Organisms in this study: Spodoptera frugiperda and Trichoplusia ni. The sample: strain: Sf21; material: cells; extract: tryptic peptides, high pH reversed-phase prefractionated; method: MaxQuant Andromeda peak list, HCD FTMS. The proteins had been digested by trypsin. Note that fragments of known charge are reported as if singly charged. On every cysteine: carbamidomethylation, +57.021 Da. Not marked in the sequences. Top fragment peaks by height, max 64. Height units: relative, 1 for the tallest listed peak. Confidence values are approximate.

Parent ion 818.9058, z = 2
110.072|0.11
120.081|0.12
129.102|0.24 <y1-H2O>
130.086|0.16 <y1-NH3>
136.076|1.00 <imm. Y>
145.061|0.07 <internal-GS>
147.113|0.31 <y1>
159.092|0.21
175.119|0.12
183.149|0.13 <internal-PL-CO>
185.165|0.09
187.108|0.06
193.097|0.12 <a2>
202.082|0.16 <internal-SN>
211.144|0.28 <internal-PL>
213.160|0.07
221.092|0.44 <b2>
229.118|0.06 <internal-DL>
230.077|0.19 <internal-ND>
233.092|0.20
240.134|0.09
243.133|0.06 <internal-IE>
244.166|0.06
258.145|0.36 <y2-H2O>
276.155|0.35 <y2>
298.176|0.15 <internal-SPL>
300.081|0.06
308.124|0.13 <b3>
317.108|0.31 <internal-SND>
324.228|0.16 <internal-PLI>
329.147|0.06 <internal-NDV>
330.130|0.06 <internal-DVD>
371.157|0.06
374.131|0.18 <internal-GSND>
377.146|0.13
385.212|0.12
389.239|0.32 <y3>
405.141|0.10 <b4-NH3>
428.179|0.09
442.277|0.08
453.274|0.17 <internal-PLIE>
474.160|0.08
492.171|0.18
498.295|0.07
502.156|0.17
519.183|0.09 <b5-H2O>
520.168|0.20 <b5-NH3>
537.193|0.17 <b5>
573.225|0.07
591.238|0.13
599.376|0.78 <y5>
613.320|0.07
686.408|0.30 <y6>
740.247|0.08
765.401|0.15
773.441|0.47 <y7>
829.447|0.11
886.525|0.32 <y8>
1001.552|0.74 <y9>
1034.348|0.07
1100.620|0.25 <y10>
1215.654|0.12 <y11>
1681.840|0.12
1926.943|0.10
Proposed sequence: YGSNDVDLSSPLIEK, probability 99%
Modified residues: none | Formula: C71H113N17O27 | Calculated monoisotopic mass: 1635.7992 Da | Bond coverage: 12 of 14 | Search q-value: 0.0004 | From protein: Alkylated DNA repair protein alkB homolog 8 (LOC118263392, A0A9R0F4A7) | Protein positions: 170-184 | Species: Spodoptera frugiperda | Precursor neutral mass: 1635.797 Da